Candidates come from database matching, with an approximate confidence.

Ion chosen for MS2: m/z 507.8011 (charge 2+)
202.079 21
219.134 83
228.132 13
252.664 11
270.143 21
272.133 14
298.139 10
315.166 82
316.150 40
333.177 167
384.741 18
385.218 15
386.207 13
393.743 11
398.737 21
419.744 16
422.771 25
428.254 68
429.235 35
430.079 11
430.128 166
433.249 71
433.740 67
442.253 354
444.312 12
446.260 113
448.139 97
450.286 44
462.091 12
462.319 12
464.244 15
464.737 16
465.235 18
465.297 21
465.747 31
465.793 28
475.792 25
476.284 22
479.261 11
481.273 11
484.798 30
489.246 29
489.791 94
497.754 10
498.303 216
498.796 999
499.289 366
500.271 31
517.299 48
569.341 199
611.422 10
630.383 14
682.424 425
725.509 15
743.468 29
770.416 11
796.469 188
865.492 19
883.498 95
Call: DRLLALNSL
Confidence: very high
Formula: C44H79N13O14
Mass error: +0.7 ppm
Bonds covered: 8 of 8
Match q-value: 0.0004
Taxon: Homo sapiens
Precursor neutral mass: 1013.588 Da
Order taken from the database: none
Ion assignments: precursor-H2O++ (498.796); b6 (682.424); precursor-NH3++ (499.289); b8++ (442.253); b4 (498.303); b5 (569.341); b7 (796.469); y3 (333.177); y4 (446.260); b8 (883.498); y2 (219.134); y3-H2O (315.166); b8-H2O++ (433.249); y4-H2O (428.254); b8-NH3++ (433.740); y5 (517.299); y8++ (450.286); y3-NH3 (316.150); y4-NH3 (429.235); y5-NH3 (500.271); y7 (743.468); b7++ (398.737); b8-H2O (865.492); b3 (385.218); b2 (272.133); y6 (630.383); LN internal (228.132); b4-NH3 (481.273)

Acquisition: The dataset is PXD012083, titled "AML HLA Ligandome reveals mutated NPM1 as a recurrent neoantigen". Sample origin: Homo sapiens. Recorded for this sample: material: peripheral blood mononuclear cells; clinical group: acute myeloid leukemia; extract: HLA-bound peptides (immunoprecipitation). Sample preparation did not include digestion with a protease. The fragmentation method was CID.